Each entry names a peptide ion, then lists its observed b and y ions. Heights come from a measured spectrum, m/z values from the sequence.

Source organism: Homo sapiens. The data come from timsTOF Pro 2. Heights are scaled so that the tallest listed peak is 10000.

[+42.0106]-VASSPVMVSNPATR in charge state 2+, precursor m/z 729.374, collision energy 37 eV
900.450, 3562 <b9>; 744.400, 5493 <y7>; 645.331, 5493 <y6>; 583.309, 5796 <b6>; 558.299, 10000 <y5>; 444.257, 3562 <y4>

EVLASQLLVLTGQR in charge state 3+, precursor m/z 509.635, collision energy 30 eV
1114.658, 3098 <y10>; 953.567, 1114 <b9>; 899.567, 1719 <y8>; 854.498, 1768 <b8>; 786.483, 5547 <y7>; 741.414, 775 <b7>; 673.399, 10000 <y6>; 628.330, 3098 <b6>; 574.331, 8813 <y5>; 514.317, 1719 <y9++>
500.271, 1937 <b5>; 461.247, 6392 <y4>; 413.239, 3367 <b4>; 360.199, 3196 <y3>; 287.669, 5156 <y5++>

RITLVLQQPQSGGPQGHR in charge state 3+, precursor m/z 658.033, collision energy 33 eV
1177.705, 821 <b10>; 1148.556, 1015 <y11>; 1020.497, 4448 <y10>; 952.594, 1620 <b8>; 923.444, 4858 <y9>; 908.495, 1987 <y17++>; 824.535, 4729 <b7>; 795.386, 4600 <y8>; 708.354, 5142 <y7>; 696.477, 10000 <b6>
661.383, 2744 <b12++>; 651.332, 2786 <y6>; 594.311, 3499 <y5>; 583.393, 8486 <b5>; 574.781, 2311 <y11++>; 525.327, 2764 <b9++>; 510.752, 4600 <y10++>; 484.324, 2505 <b4>; 462.226, 3088 <y9++>; 398.196, 4448 <y8++>
371.240, 2612 <b3>; 369.199, 3735 <y3>; 354.680, 5464 <y7++>; 348.742, 3044 <b6++>; 297.659, 2893 <y5++>

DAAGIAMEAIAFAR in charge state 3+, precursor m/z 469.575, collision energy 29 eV
777.425, 5894 <y7>; 759.334, 10000 <b8>; 648.383, 6953 <y6>; 546.797, 3179 <y10++>; 499.251, 8545 <b6>; 464.262, 7085 <y4>; 393.224, 9868 <y3>; 246.156, 6953 <y2>

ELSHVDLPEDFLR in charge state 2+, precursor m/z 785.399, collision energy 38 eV
1103.573, 3018 <y9>; 1004.505, 5020 <y8>; 891.457, 3237 <b8>; 889.478, 1637 <y7>; 794.404, 4656 <b7>; 776.394, 10000 <y6>; 681.320, 4072 <b6>; 566.293, 3965 <b5>; 467.225, 4255 <b4>

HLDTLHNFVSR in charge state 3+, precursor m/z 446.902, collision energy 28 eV
1088.548, 4170 <y9>; 973.521, 2903 <y8>; 831.411, 2717 <b7>; 759.390, 4565 <y6>; 622.331, 10000 <y5>; 601.320, 6519 <y10++>; 580.309, 4116 <b5>; 544.778, 4539 <y9++>; 539.277, 4961 <b9++>; 508.288, 7915 <y4>
489.743, 4326 <b8++>; 487.264, 4380 <y8++>; 467.225, 5776 <b4>; 436.741, 3352 <y7++>; 416.209, 2006 <b7++>; 380.198, 3484 <y6++>; 366.177, 3616 <b3>; 361.219, 4590 <y3>; 359.188, 2534 <b6++>; 262.151, 4407 <y2>
251.150, 4326 <b2>

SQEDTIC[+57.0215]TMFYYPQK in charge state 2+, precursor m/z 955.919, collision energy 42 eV
1695.739, 5674 <y13>; 1539.613, 2898 <b12>; 1376.550, 5254 <b11>; 1237.538, 10000 <y9>; 1077.507, 2522 <y8>; 976.460, 3782 <y7>; 845.419, 9287 <y6>; 834.330, 3066 <b7>; 698.351, 5464 <y5>; 674.299, 4370 <b6>
561.215, 2856 <b5>; 535.287, 4033 <y4>; 372.224, 7480 <y3>; 345.140, 5420 <b3>